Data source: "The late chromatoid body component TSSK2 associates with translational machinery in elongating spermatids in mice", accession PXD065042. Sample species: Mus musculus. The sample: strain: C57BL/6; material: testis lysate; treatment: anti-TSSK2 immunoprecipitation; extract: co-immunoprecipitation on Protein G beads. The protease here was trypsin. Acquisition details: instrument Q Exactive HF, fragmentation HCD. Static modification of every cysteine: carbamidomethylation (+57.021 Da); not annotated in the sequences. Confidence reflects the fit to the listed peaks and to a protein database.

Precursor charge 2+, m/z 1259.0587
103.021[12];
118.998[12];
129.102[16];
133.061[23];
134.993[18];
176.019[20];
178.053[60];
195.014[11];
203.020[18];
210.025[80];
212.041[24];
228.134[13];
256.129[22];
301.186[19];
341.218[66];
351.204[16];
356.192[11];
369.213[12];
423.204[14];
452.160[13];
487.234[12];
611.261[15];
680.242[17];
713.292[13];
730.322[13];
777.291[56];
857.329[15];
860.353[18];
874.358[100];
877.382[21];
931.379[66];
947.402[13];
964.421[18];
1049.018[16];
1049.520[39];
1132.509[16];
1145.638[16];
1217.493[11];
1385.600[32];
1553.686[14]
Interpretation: GAINMGDAFSPAPAGTQGPPPMMGMN [very likely, 90%]
Modifications: none
Monoisotopic mass: 2516.0957 Da
Protein match: Paraspeckle component 1 (Pspc1, Q8R326)
Position in protein: 400-425
Observed mass: 2516.103 Da
Peptide ends: one end was not made by the enzyme
Annotation: 133.061 [y1]; 228.134 [internal-IN]; 256.129 [internal-SPA]; 356.192 [b4]; 423.204 [internal-PPPM]; 452.160 [y4]; 487.234 [b5]; 713.292 [b8-NH3]; 730.322 [b8]; 857.329 [y8-NH3]; 860.353 [b9-NH3]; 874.358 [y8]; 877.382 [b9]; 931.379 [y9]; 947.402 [b10-NH3]; 964.421 [b10]; 1132.509 [b12]; 1217.493 [y12]; 1385.600 [y14]; 1553.686 [y16]